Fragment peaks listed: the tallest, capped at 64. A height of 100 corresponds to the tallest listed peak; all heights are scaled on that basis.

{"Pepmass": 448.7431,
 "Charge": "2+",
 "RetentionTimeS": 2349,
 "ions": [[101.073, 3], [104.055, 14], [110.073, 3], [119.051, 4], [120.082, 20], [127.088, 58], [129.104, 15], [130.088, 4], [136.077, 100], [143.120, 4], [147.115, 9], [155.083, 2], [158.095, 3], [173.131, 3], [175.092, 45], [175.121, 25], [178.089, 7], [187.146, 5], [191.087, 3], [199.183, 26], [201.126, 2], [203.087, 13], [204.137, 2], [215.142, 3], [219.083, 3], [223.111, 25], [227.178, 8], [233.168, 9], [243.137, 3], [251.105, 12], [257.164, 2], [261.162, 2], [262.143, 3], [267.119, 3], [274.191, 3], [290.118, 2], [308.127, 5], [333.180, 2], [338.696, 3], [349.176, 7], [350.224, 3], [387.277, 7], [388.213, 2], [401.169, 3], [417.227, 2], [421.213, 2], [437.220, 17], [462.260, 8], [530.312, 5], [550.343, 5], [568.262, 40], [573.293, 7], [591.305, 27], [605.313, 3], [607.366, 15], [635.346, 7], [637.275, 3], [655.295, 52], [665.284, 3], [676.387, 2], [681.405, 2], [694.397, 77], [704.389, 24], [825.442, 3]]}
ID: AMSGYLVR - 99%
PTMs: none; Formula: C39H65N11O11S; Intensity explained: 42%; Bond coverage: 7 of 7; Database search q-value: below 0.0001; Source protein: Glycosyltransferase family 2 protein (C122C_0349, A0A9Q3XUX3); Protein positions: 199-206; Taxon: Leuconostoc gasicomitatum; Order not shown by the fragments: none
Fragment assignments: {"imm M": 104.055, "imm Y": 136.077, "y1-NH3": 158.095, "a2": 175.092, "y1": 175.121, "internal-MS-CO": 191.087, "b2": 203.087, "internal-MS": 219.083, "y2-NH3": 257.164, "y2": 274.191, "b3": 290.118, "internal-SGY": 308.127, "y6-H2O 2+": 338.696, "y3": 387.277, "internal-SGYL": 421.213, "y4": 550.343, "y5": 607.366, "y6-H2O": 676.387, "y6": 694.397, "y7": 825.442}

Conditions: Recorded for this sample: material: bacterial cells; medium: meat simulation medium; time: exponential growth phase. The protein sample was treated with trypsin for digestion. Instrument = Q Exactive HF-X; fragmentation = HCD.